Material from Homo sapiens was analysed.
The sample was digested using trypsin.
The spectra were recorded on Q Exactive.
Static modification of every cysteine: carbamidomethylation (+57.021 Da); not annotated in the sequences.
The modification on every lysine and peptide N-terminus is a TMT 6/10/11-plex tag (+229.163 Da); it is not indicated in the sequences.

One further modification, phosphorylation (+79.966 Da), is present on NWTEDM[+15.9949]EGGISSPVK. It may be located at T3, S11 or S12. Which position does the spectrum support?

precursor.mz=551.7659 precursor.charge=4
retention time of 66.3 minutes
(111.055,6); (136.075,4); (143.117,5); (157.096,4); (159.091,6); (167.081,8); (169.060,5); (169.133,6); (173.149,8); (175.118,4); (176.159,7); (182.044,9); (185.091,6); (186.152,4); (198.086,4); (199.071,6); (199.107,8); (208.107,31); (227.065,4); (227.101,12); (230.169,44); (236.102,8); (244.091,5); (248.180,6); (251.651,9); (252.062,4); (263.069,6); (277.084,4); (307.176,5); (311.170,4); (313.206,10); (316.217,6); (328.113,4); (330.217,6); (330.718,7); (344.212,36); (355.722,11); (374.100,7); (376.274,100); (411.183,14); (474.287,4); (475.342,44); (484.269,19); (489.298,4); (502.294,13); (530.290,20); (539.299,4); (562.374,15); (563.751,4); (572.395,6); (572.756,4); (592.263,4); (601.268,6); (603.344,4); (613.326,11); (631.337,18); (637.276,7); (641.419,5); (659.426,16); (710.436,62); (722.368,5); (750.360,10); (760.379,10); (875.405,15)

The modification must be on S11, not on S12, to fit y_4 2+ at 330.217 and y_4 at 659.426. S11 fits b_3 at 631.337, b_4 at 760.379 and b_5 at 875.405; the alternative, T3, fails to. Site = S11; peptide = NWTEDM[+15.9949]EGGIS[+79.9663]SPVK.

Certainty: probable
Also possible: NWTEDM[+15.9949]EGGISS[+79.9663]PVK - outside chance
Identified fragments under the best match:
| m/z | ion |
|---|---|
| 376.27 | y_1 |
| 475.34 | y_2 |
| 572.40 | y_3 |
| 659.43 | y_4 |
| 330.22 | y_4 2+ |
| 344.21 | b_1 |
| 530.29 | b_2 |
| 631.34 | b_3 |
| 760.38 | b_4 |
| 875.41 | b_5 |
| 641.42 | y_4-H2O |
| 613.33 | b_3-H2O |
| 316.22 | a_1 |
| 502.29 | a_2 |
| 603.34 | a_3 |
| 157.10 | int. SP-CO |
| 167.08 | int. SP-H2O |
| 185.09 | int. SP |
| 244.09 | int. EGG |
| 263.07 | int. DM[+15.9949] |
| 277.08 | int. M[+15.9949]E |
| 159.09 | imm W |
| 230.17 | intact tag |